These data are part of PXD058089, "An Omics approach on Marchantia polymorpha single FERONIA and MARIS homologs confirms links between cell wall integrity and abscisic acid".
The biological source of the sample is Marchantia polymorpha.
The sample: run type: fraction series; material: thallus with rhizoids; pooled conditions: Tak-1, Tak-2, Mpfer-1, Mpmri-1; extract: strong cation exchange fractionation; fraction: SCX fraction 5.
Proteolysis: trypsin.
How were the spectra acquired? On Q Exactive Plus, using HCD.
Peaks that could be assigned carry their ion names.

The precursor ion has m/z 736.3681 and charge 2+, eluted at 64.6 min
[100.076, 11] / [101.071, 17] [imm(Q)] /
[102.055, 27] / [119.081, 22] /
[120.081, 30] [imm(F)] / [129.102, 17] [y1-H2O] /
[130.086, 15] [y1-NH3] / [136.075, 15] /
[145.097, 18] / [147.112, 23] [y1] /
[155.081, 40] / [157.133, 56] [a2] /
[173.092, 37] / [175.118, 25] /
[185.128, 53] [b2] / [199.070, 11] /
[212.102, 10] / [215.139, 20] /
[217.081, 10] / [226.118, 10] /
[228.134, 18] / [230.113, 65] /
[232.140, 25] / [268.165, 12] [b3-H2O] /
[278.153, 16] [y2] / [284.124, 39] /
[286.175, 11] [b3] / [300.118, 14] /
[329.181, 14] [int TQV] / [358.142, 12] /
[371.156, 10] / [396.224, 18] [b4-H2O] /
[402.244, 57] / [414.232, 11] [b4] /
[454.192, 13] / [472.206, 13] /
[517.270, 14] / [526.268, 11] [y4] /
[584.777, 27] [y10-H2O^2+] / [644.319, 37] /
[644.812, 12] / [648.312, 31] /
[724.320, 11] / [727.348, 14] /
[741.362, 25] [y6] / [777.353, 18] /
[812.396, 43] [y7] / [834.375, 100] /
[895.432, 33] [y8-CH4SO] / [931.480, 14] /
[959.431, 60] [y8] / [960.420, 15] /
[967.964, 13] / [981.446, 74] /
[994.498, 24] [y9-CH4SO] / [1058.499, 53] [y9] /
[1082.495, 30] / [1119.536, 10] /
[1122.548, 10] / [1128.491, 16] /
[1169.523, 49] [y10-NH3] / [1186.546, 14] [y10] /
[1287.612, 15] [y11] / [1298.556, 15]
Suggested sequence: ALTQVM(ox)ATNTFMK
Confidence: 0.99
Other contenders: none found
PTMs: oxidation on M6
Elemental formula: C63H106N16O20S2
Theoretical neutral mass: 1470.7211 Da
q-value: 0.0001
Precursor neutral mass: 1470.722 Da